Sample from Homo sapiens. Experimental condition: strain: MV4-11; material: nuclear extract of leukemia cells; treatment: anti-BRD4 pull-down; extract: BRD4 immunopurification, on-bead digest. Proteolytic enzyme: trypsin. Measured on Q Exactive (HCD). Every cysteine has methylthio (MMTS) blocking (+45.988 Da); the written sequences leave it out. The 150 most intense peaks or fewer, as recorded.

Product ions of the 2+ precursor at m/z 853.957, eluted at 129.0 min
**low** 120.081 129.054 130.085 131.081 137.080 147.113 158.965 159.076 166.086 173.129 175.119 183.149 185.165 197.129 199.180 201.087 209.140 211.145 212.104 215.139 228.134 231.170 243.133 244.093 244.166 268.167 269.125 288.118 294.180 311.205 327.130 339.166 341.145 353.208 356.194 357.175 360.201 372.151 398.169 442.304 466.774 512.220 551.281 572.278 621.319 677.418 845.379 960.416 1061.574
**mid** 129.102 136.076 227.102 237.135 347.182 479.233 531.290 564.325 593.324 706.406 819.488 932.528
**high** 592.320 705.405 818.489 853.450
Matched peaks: int. SA-CO 131.081 | int. SA 159.076 | int. AE 201.087 | a2 209.140 | int. EL-CO 215.139 | int. VQ 228.134 | y2 231.170 | b2 237.135 | int. EL 243.133 | int. NE 244.093 | int. SAE 288.118 | int. INE-H2O 339.166 | b3-H2O 347.182 | int. QNI 356.194 | int. INE 357.175 | int. NEQ 372.151 | b8++ 466.774 | b4 479.233 | b9++ 531.290 | a5 564.325 | b5 592.320 | b5 isotope 593.324 | b6 705.405 | b6 isotope 706.406 | b7 818.489 | b7 isotope 819.488 | b8 932.528 | b9 1061.574
Proposed peptide: HVQNILINEQSAELV
Estimated confidence: 0.99
Not ruled out: none found
Calculated monoisotopic mass: 1705.8999 Da
Explained intensity: 60%
Cleavages seen: 8 of 14
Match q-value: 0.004
From protein: Serine-protein kinase ATM (ATM, Q13315)
Neutral mass: 1705.899 Da